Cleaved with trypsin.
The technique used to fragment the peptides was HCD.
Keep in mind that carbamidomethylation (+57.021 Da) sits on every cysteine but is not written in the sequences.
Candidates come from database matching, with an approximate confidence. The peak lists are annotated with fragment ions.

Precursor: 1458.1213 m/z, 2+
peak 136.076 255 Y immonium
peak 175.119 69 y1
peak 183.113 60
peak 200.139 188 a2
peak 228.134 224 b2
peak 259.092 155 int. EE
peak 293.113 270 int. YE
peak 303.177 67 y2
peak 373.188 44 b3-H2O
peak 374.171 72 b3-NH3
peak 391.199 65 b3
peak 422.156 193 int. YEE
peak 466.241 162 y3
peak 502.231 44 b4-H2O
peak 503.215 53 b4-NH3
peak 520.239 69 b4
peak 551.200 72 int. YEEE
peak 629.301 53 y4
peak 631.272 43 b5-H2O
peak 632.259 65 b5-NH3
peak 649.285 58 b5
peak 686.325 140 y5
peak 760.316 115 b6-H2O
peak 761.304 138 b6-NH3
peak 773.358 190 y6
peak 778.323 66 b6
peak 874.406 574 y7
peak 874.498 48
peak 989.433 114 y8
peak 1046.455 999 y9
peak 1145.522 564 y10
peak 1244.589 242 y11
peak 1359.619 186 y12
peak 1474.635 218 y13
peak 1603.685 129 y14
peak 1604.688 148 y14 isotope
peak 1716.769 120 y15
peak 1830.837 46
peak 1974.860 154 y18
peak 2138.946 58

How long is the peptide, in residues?
25 residues long.

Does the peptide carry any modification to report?
Negative.

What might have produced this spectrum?
QVYEEEYGSNLEDDVVGDTSGYYQR (99%)

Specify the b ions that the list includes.
b2, b3, b4, b5 and b6.

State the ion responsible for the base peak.
It is y9 at m/z 1046.455: the last 9 residues (GDTSGYYQR), charge 1+.

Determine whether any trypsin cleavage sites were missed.
No missed sites.

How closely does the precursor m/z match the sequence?
The deviation from the calculated m/z of 1458.1281 is -4.7 ppm.